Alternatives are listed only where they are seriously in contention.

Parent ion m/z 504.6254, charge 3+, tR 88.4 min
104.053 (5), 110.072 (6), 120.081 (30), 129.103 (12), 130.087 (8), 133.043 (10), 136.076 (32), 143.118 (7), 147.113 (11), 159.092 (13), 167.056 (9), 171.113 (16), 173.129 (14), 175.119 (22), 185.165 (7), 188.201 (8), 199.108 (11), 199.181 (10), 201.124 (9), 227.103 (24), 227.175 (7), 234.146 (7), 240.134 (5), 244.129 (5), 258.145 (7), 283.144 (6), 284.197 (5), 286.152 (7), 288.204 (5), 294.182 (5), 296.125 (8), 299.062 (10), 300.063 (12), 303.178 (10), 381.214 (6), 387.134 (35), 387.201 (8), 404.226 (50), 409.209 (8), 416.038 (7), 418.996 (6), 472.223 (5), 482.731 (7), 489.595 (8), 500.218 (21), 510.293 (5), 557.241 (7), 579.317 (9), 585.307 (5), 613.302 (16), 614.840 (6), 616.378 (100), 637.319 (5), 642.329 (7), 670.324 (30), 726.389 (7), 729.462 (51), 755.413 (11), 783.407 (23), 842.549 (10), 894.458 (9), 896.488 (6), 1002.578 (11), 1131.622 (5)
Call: LGIPEC(+57.02)ILLVTQR
Probability: 0.99
Modified residues: carbamidomethylation on C6
Precursor mass error: +0.2 ppm
Intensity explained: 65%
Bonds covered: 10 of 12
Organism: Homo sapiens
Annotated peaks: y1 at 175.12, y2 at 303.18, y3 at 404.23, y5 at 616.38, y6 at 729.46, y7 at 842.55, y8 at 1002.58, y9 at 1131.62, y10++ at 614.84, b2 at 171.11, b3 at 284.20, b5 at 510.29, b6 at 670.32, b7 at 783.41, b8 at 896.49, y2-NH3 at 286.15, y3-NH3 at 387.20, a2 at 143.12, a6 at 642.33, a7 at 755.41, int. VT-CO at 173.13, int. PE-CO at 199.11, int. IL-CO at 199.18, int. VT at 201.12, int. PE at 227.10, int. IL at 227.18, int. PEC(+57.02) at 387.13, int. IPEC(+57.02) at 500.22, int. PEC(+57.02)IL at 613.30, int. PEC(+57.02)ILL at 726.39, immonium C(cam) at 133.04

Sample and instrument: Sample source (organism): Homo sapiens. Experimental condition: material: kidney tissue; method: LC-MS/MS, Q Exactive HF. Enzyme: trypsin. Ion dissociation was performed by HCD.